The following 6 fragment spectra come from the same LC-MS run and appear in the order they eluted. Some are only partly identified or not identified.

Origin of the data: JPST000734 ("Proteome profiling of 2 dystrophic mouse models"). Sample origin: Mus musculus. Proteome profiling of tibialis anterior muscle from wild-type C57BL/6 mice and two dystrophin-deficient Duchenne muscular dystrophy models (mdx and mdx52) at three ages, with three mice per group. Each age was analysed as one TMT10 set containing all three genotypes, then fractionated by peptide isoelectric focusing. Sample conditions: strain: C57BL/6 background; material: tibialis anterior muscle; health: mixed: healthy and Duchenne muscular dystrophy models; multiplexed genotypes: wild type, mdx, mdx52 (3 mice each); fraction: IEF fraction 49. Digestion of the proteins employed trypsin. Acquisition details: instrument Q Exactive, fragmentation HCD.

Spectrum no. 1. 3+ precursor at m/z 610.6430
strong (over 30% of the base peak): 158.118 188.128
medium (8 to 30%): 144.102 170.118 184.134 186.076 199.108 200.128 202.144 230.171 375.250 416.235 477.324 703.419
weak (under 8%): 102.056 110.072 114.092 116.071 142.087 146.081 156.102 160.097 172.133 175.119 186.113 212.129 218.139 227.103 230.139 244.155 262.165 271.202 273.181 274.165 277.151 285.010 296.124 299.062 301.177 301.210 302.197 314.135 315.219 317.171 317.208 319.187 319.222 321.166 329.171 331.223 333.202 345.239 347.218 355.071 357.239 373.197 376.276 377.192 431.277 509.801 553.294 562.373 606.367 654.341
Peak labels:
416.24: b2+
703.42: y4+
477.32: y2+
230.17: intact tag
553.29: b3+
376.28: y1+
654.34: b4+
606.37: y3+
277.15: b3++
110.07: imm(H)
301.21: b1+
102.06: imm(E)
Proposed peptides:
1. (tmt)-AN(deam)HTPESC(cam)PETK(tmt) - strong
Formula: C71[13C]8H126N18[15N]2O27S
Precursor mass error: +2.2 ppm
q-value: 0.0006
Taxon: Mus musculus

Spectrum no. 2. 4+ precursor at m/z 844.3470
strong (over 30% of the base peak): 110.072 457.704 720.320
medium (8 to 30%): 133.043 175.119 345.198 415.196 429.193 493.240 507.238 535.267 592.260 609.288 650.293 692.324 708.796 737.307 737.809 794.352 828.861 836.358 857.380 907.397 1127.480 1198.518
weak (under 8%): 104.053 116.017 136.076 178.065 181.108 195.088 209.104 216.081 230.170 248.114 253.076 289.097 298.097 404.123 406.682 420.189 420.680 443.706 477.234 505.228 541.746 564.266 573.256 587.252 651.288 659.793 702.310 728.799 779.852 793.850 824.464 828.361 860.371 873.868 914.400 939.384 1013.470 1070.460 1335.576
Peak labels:
110.07: imm(H)
457.70: b6++
720.32: b4+
535.27: y4+
1127.48: y10+
429.19: b5++
133.04: imm(C(cam))
737.81: b11++ isotope
907.40: y8+
175.12: y1+
692.32: a4+
1198.52: y11+
836.36: y7+
345.20: b1+
737.31: b11++
592.26: b3+
708.80: b10++
857.38: b5+
507.24: b7++
794.35: b12++ isotope
650.29: y5+
505.23: b2+
793.85: b12++
587.25: b8++
873.87: b13++
702.31: b4-H2O+
1070.46: y9+
209.10: int HA
195.09: int HG
1013.47: b7+
651.29: b9++
230.17: intact tag
914.40: b6+
289.10: int C(cam)Q
420.68: b5-NH3++
136.08: imm(Y)
564.27: a3+
104.05: imm(M)
298.10: int C(cam)H
477.23: a2+
1335.58: y12+
404.12: int C(cam)QD
181.11: int HA-CO
420.19: b5-H2O++
939.38: b14++
728.80: b11-NH3++
Proposed peptides:
1. (tmt)-DC(cam)SQHGVC(cam)QDGLC(cam)MC(cam)HAGYAGEDC(cam)SIR isolated at M+2 - very strong
Formula: C129[13C]4H207N42[15N]O48S6
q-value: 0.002
Taxon: Mus musculus

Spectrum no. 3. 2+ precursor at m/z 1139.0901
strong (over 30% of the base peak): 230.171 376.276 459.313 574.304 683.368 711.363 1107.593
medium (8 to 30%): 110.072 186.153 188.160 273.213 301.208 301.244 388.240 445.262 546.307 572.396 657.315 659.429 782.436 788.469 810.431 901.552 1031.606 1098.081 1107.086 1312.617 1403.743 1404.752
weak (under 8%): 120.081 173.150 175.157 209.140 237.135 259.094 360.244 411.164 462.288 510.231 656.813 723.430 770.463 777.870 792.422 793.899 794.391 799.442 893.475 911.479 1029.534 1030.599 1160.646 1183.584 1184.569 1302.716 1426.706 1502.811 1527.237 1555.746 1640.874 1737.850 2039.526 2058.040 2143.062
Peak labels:
230.17: intact tag
574.30: b4+
711.36: b5+
1107.59: prec-CH4SO++ isotope
376.28: y1+
459.31: y2-CH4SO+
683.37: a5+
659.43: y4-CH4SO+
810.43: b6+
1107.09: prec-CH4SO++
546.31: a4+
445.26: b3+
273.21: a1+
301.21: b1+
388.24: b2+
788.47: y5-CH4SO+
901.55: y6-CH4SO+
1404.75: y10-CH4SO+ isotope
1403.74: y10-CH4SO+
572.40: y3-CH4SO+
782.44: a6+
110.07: imm(H)
1312.62: b10+
1030.60: y7-CH4SO+
911.48: b7+
893.48: b7-H2O+
1502.81: y11-CH4SO+
360.24: a2+
723.43: y4+
1183.58: b9+
656.81: b10++
411.16: int SGEH
792.42: b6-H2O+
Proposed peptides:
1. (tmt)-ASGEHVTE(me)EEIESLM(ox)K(tmt) - weak
2. (tmt)-ASGEHVTEE(me)EIESLM(ox)K(tmt) - weak
The peaks do not settle the modification site.
Taxon: Mus musculus

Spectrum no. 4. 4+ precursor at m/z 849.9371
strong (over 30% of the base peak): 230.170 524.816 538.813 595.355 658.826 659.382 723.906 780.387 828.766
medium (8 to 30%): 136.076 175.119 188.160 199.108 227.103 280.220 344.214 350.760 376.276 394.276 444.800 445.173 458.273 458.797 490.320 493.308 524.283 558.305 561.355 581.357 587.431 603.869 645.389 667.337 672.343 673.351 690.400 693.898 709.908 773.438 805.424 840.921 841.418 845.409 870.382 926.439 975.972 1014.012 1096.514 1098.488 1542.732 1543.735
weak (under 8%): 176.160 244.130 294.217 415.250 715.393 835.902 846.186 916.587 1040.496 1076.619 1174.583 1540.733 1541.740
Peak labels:
230.17: intact tag
723.91: b8++
659.38: b7++
538.81: b5++
780.39: y11++
658.83: y9-NH3++
595.36: b6++
458.80: b4++
136.08: imm(Y)
926.44: y13++
376.28: y1+
773.44: b9++
558.31: y8++
690.40: y4+
975.97: y14++
561.36: y3+
587.43: b1+
667.34: y9++
805.42: y5+
394.28: b3++
490.32: y2+
350.76: b2++
227.10: int EP
1543.74: y11-NH3+ isotope
1542.73: y11-NH3+
445.17: int PEW(diox)
199.11: int EP-CO
294.22: b1++
1040.50: y15++
916.59: b4+
835.90: y12-H2O++
715.39: b8-NH3++
1076.62: b5+
Proposed peptides:
1. (tmt)-K(tmt)LSEC(cam)LQEVYEPEW(diox)PGRDEANK(tmt) - strong
Formula: C140[13C]12H237N34[15N]3O48S
Precursor mass error: -2.4 ppm
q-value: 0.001
Taxon: Mus musculus

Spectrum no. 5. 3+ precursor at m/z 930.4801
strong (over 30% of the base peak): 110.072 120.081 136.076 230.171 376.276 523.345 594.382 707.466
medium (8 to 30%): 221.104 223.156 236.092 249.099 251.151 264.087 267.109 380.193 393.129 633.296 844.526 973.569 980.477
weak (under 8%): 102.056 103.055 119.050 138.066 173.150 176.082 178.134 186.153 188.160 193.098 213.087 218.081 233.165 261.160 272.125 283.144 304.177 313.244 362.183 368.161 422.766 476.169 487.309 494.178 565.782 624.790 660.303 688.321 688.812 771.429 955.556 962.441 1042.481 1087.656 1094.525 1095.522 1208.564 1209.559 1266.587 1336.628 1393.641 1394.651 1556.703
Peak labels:
594.38: y3+
110.07: imm(H)
136.08: imm(Y)
376.28: y1+
230.17: intact tag
523.35: y2+
707.47: y4+
120.08: imm(F)
844.53: y5+
223.16: int HL-CO
251.15: int HL
249.10: int EH-H2O
633.30: b8++
267.11: int EH
380.19: int LEH
980.48: b5+
973.57: y6+
233.17: int FL-CO
688.81: b10-NH3++
422.77: y5++
362.18: int LEH-H2O
102.06: imm(E)
1394.65: b10+ isotope
1336.63: b9+
1393.64: b10+
660.30: b9-NH3++
1095.52: b6+ isotope
1094.53: b6+
1209.56: b7+ isotope
368.16: int GYF
955.56: y6-H2O+
1208.56: b7+
688.32: b10-H2O++
1556.70: b11+
261.16: int FL
Proposed peptides:
1. (tmt)-YETEK(succ)NNGAGYFLEHLAFK(tmt) - strong
Formula: C123[13C]8H191N27[15N]2O38
Precursor mass error: +2.5 ppm
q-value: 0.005
Taxon: Mus musculus

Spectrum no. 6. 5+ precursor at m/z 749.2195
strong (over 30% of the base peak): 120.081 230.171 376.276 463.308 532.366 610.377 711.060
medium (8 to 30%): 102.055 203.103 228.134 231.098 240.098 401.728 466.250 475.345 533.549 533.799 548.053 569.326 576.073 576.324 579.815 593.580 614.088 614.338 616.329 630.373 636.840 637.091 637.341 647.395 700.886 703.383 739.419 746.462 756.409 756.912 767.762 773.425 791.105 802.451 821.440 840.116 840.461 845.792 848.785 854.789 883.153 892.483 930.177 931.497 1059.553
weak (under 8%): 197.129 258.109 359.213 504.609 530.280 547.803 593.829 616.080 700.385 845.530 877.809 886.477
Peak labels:
463.31: y2+
376.28: y1+
610.38: y3+
120.08: imm(F)
230.17: intact tag
711.06: b12+++
840.46: y5+
892.48: b17+++
773.43: b5+
739.42: y4+
756.91: b9++ isotope
930.18: b18+++
231.10: int TE
854.79: b16+++
203.10: int TE-CO
756.41: b9++
102.06: imm(E)
767.76: b14+++
630.37: b7++
504.61: b9+++
359.21: b1+
Proposed peptides:
1. (tmt)-EISVDEK(tmt)HDFK(tmt)DGIC(cam)TLLITEFSK(tmt) isolated at M+1 - very strong
Formula: C157[13C]16H278N34[15N]4O50S
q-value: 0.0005
Taxon: Mus musculus